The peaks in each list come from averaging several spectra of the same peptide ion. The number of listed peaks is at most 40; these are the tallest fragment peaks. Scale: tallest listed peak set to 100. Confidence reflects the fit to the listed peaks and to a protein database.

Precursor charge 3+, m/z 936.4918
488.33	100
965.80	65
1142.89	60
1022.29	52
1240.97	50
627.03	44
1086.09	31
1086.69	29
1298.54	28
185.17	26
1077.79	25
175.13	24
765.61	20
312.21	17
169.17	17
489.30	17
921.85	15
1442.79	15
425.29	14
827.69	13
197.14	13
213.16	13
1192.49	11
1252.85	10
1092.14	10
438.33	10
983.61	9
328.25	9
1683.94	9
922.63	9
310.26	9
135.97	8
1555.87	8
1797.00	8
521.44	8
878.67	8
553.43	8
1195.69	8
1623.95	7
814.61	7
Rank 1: VIDPVLQISSQEMDIRPGLLDPTDR
Estimated confidence: 99%
Calculated monoisotopic mass: 2806.4535 Da
Intensity explained: 76%
Bond coverage: 12 of 24
Order not shown by the fragments: V1-I2, I8-S9, S10-Q11, E12-D14, I15-R16, P17-D21, P22-D24
Marked peaks: 175.13 (y1); 488.33 (y4); 983.61 (y9); 1252.85 (y11); 627.03 (y11++); 814.61 (y14++); 921.85 (y16++); 1022.29 (y18++); 1086.09 (y19++); 1142.89 (y20++); 1192.49 (y21++); 1240.97 (y22++); 827.69 (y22+++); 1298.54 (y23++); 213.16 (b2); 328.25 (b3); 425.29 (b4); 765.61 (b7); 1555.87 (b14); 310.26 (b3-H2O); 185.17 (a2); 1797.00 (a16); 965.80 (y17++ or b9); 489.30 (y4 isotope)

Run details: Sample from Zea mays. Fragmentation type: HCD. MS2 resolution: low (0.5 m/z tolerance).